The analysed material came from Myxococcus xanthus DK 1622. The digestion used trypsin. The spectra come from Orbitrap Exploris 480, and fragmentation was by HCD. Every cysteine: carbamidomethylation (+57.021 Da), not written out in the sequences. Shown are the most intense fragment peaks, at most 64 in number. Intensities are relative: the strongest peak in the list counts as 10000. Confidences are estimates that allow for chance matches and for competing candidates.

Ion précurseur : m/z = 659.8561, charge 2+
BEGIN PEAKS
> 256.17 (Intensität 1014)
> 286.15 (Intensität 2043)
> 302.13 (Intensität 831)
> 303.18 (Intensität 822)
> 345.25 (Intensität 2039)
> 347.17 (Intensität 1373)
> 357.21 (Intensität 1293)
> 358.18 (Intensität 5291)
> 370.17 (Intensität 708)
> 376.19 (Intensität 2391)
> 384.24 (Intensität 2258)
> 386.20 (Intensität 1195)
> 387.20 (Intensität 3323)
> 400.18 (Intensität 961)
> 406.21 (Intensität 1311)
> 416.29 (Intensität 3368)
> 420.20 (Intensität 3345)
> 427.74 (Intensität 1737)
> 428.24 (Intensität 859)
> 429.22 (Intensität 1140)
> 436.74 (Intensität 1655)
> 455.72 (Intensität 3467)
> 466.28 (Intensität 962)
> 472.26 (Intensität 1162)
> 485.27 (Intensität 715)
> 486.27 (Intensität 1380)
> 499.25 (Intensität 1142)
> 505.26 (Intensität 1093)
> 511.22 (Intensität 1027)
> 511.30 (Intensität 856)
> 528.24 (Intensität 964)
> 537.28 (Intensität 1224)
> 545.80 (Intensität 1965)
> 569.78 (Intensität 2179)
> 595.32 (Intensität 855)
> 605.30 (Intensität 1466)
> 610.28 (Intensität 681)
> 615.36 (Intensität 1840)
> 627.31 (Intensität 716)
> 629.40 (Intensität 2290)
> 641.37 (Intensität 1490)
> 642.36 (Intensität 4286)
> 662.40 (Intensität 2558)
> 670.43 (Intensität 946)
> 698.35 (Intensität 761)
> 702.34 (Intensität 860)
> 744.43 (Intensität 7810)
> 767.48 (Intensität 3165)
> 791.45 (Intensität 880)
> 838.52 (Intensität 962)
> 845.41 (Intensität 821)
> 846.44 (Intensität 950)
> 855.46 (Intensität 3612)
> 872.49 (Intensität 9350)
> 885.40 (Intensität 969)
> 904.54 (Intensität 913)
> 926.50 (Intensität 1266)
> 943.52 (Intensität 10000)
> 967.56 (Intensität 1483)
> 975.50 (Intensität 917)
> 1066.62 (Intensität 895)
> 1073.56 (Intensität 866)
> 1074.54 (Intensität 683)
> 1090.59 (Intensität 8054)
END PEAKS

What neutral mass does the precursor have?
1317.698 Da, which is the difference m/z − 1.00728 multiplied by 2.

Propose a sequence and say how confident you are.
EVFAQDNVAVVK
Chance of being right: 0.99

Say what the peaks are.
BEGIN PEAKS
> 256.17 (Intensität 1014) n/a
> 286.15 (Intensität 2043) n/a
> 302.13 (Intensität 831) n/a
> 303.18 (Intensität 822) n/a
> 345.25 (Intensität 2039) y3
> 347.17 (Intensität 1373) int. FAQ
> 357.21 (Intensität 1293) n/a
> 358.18 (Intensität 5291) b3-H2O
> 370.17 (Intensität 708) n/a
> 376.19 (Intensität 2391) b3
> 384.24 (Intensität 2258) n/a
> 386.20 (Intensität 1195) n/a
> 387.20 (Intensität 3323) n/a
> 400.18 (Intensität 961) int. DNVA
> 406.21 (Intensität 1311) n/a
> 416.29 (Intensität 3368) y4
> 420.20 (Intensität 3345) n/a
> 427.74 (Intensität 1737) y8-H2O(2+)
> 428.24 (Intensität 859) y8-NH3(2+)
> 429.22 (Intensität 1140) b4-H2O
> 436.74 (Intensität 1655) y8(2+)
> 455.72 (Intensität 3467) n/a
> 466.28 (Intensität 962) n/a
> 472.26 (Intensität 1162) y9(2+)
> 485.27 (Intensität 715) n/a
> 486.27 (Intensität 1380) n/a
> 499.25 (Intensität 1142) n/a
> 505.26 (Intensität 1093) n/a
> 511.22 (Intensität 1027) n/a
> 511.30 (Intensität 856) n/a
> 528.24 (Intensität 964) n/a
> 537.28 (Intensität 1224) y10-NH3(2+)
> 545.80 (Intensität 1965) y10(2+)
> 569.78 (Intensität 2179) n/a
> 595.32 (Intensität 855) n/a
> 605.30 (Intensität 1466) n/a
> 610.28 (Intensität 681) n/a
> 615.36 (Intensität 1840) n/a
> 627.31 (Intensität 716) n/a
> 629.40 (Intensität 2290) y6
> 641.37 (Intensität 1490) n/a
> 642.36 (Intensität 4286) n/a
> 662.40 (Intensität 2558) n/a
> 670.43 (Intensität 946) n/a
> 698.35 (Intensität 761) n/a
> 702.34 (Intensität 860) n/a
> 744.43 (Intensität 7810) y7
> 767.48 (Intensität 3165) n/a
> 791.45 (Intensität 880) n/a
> 838.52 (Intensität 962) n/a
> 845.41 (Intensität 821) n/a
> 846.44 (Intensität 950) n/a
> 855.46 (Intensität 3612) y8-NH3
> 872.49 (Intensität 9350) y8
> 885.40 (Intensität 969) b8-H2O
> 904.54 (Intensität 913) n/a
> 926.50 (Intensität 1266) y9-NH3
> 943.52 (Intensität 10000) y9
> 967.56 (Intensität 1483) n/a
> 975.50 (Intensität 917) n/a
> 1066.62 (Intensität 895) n/a
> 1073.56 (Intensität 866) y10-NH3
> 1074.54 (Intensität 683) n/a
> 1090.59 (Intensität 8054) y10
END PEAKS

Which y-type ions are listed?
y3, y4, y6, y7, y8, y9 and y10.